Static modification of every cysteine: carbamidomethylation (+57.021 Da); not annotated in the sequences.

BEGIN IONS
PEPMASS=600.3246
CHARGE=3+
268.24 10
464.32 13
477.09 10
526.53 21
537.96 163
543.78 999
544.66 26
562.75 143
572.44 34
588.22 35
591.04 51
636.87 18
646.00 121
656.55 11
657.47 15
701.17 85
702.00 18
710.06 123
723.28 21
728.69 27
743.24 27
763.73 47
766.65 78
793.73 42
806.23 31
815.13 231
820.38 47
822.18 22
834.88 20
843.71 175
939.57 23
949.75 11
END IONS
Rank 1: LGPLQFGHSNGQVFLGK - 99%
Modifications: none | Calculated monoisotopic mass: 1797.9526 Da | Mass error: -0.4 ppm | Intensity explained: 81% | Backbone bonds with an ion: 8 of 16 | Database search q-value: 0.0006 | Organism: Staphylococcus aureus | Observed mass: 1797.952 Da | Stretches of unproven order: G7-N10, G11-V13, F14-K17
Annotation: 464.32 = y4+, 572.44 = y11++, 646.00 = y12++, 710.06 = y13++, 766.65 = y14++, 815.13 = y15++, 843.71 = y16++, 562.75 = y16+++, 526.53 = b10++, 537.96 = y15-H2O+++ or y15-NH3+++, 543.78 = y10++ or y15+++, 701.17 = y13-H2O++ or y13-NH3++

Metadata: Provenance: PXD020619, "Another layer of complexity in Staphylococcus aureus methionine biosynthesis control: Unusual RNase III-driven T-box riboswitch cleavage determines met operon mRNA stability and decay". Taxonomy: Staphylococcus aureus subsp. aureus str. Newman. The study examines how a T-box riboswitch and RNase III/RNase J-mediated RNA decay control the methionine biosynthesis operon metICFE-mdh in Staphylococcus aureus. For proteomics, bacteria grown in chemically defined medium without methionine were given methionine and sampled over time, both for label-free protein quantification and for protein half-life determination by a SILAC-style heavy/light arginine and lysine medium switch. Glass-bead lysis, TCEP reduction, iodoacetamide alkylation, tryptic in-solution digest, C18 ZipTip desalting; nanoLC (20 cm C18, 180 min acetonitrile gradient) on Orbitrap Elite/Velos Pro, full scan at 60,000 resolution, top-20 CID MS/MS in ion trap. Sample details: strain: Newman; material: cells; medium: chemically defined medium without methionine; treatment: methionine addition after methionine deprivation; dose: 10 mM methionine. The protease used was trypsin. Fragment masses are of low resolution, good to about 0.5 m/z.